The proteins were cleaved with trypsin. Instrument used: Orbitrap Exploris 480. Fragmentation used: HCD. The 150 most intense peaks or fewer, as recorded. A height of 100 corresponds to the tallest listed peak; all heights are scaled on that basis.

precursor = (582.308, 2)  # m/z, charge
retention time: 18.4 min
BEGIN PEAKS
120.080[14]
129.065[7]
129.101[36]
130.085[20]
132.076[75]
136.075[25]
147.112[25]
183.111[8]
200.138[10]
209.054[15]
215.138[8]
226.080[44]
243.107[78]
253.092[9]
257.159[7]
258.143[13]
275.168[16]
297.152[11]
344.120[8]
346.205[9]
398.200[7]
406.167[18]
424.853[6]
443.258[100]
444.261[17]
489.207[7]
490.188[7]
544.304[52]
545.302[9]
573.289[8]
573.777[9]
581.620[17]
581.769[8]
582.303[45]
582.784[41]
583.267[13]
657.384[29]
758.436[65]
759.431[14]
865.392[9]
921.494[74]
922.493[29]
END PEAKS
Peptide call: NQYTITPAQK
Estimated confidence: 99%
Elemental formula: C51H82N14O17 | Intensity explained: 74% | Backbone bonds with an ion: 8 of 9 | Order taken from the database: N1-Q2
Fragment assignments:
| m/z | ion |
|---|---|
| 129.101 | y1-H2O |
| 130.085 | y1-NH3 |
| 136.075 | Y immonium |
| 147.112 | y1 |
| 215.138 | internal-TI |
| 226.080 | b2-NH3 |
| 243.107 | b2 |
| 257.159 | y2-H2O |
| 258.143 | y2-NH3 |
| 275.168 | y2 |
| 297.152 | internal-PAQ |
| 346.205 | y3 |
| 398.200 | internal-TPAQ |
| 406.167 | b3 |
| 443.258 | y4 |
| 444.261 | y4 isotope |
| 489.207 | b4-H2O |
| 490.188 | b4-NH3 |
| 544.304 | y5 |
| 545.302 | y5 isotope |
| 573.289 | prec-H2O(2+) |
| 582.303 | prec(2+) |
| 657.384 | y6 |
| 758.436 | y7 |
| 921.494 | y8 |
| 922.493 | y8 isotope |